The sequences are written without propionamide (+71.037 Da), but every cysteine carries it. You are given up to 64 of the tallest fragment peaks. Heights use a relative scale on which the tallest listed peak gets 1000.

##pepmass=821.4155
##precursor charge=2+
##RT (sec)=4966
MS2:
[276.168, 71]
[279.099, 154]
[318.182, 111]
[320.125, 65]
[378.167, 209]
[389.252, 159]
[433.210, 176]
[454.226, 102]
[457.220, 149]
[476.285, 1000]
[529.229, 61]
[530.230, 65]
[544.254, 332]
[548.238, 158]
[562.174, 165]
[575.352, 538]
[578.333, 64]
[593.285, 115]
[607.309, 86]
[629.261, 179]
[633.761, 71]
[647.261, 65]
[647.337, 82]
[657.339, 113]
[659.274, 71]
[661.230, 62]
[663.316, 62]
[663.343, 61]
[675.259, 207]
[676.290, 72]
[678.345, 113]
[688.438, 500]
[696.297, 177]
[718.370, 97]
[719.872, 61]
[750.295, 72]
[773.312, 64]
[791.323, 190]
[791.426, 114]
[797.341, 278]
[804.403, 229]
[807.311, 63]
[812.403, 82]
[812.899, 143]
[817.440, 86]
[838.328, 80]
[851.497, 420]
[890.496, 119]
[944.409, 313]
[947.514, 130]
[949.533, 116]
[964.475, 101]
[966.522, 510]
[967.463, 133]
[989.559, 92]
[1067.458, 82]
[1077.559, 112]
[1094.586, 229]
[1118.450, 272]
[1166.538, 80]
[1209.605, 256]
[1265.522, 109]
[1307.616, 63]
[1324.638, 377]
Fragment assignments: y2 at 276.168, internal DY at 279.099, b3 at 318.182, y3 at 389.252, b4 at 433.210, y4 at 476.285, b5-H2O at 530.230, b5 at 548.238, y5 at 575.352, b6-NH3 at 659.274, b6 at 676.290, y6 at 688.438, b7-H2O at 773.312, b7 at 791.323, precursor-H2O 2+ at 812.403, precursor-NH3 2+ at 812.899, y7 at 851.497, y8 at 966.522, b9 at 1067.458, y9-NH3 at 1077.559, y9 at 1094.586, b10 at 1166.538, y10 at 1209.605, y11-NH3 at 1307.616, y11 at 1324.638
Best candidate: FGIDDQDYLVSLTR [high, 99%]
Chemical formula: C73H112N18O25
Monoisotopic mass: 1640.8046 Da
Explained intensity: 53%
Bonds covered: 10 of 13
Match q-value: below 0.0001
Source protein: Phosphatidylinositol 5-phosphate 4-kinase type-2 gamma (PIP4K2C, Q8TBX8)
Position in protein: 115-128
Species: Homo sapiens
Order taken from the database: F1-I3, T13-R14

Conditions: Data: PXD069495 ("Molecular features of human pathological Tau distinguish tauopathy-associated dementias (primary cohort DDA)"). The sample analysed here came from Homo sapiens. Conditions of this sample: material: cerebral cortex; clinical group: chronic traumatic encephalopathy; extract: sarkosyl-insoluble fraction. The protease used was trypsin. MS instrument: timsTOF Pro.